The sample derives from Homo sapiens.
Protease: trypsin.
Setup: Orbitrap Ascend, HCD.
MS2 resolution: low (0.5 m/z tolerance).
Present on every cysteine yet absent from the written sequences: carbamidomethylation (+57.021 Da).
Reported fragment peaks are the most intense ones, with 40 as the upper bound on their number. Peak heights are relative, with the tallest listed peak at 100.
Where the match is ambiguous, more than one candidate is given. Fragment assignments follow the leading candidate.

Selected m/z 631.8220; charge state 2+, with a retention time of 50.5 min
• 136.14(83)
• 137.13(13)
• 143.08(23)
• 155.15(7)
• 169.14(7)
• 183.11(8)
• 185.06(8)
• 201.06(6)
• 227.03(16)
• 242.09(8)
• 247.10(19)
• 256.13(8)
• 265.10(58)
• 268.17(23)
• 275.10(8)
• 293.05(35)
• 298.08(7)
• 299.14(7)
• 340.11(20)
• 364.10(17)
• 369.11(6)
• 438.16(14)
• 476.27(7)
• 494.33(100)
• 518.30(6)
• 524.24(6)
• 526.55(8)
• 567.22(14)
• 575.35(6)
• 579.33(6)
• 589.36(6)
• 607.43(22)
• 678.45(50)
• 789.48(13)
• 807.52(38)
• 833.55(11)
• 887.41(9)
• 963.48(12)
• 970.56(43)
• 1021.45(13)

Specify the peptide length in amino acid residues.
It contains 10 residues.

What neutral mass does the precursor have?
Computed: 1261.629 Da. Method: (m/z − 1.00728) × 2.

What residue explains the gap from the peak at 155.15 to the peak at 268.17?
A residue mass of 113.08, that of leucine or isoleucine (L/I), matches the observed gap of 113.02.

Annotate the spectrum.
136.14 (imm Y), 155.15 (y1), 265.10 (a2), 268.17 (y2), 275.10 (b2-H2O), 293.05 (b2), 438.16 (b3-H2O), 476.27 (y4-H2O), 494.33 (y4), 567.22 (b4-H2O), 589.36 (y5-H2O), 607.43 (y5), 678.45 (y6), 789.48 (y7-H2O), 807.52 (y7), 970.56 (y8)

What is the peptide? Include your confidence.
EYYEALPELK[+8.0142] 99%

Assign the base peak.
m/z 494.33 is assigned as y4, that is, the last 4 residues (PELK), charge 1+.

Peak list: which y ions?
y1, y2, y4, y5, y6, y7 and y8.

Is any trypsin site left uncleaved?
None present.

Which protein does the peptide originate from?
Glycogen phosphorylase, liver form (PYGL, P06737), residues 731 to 740.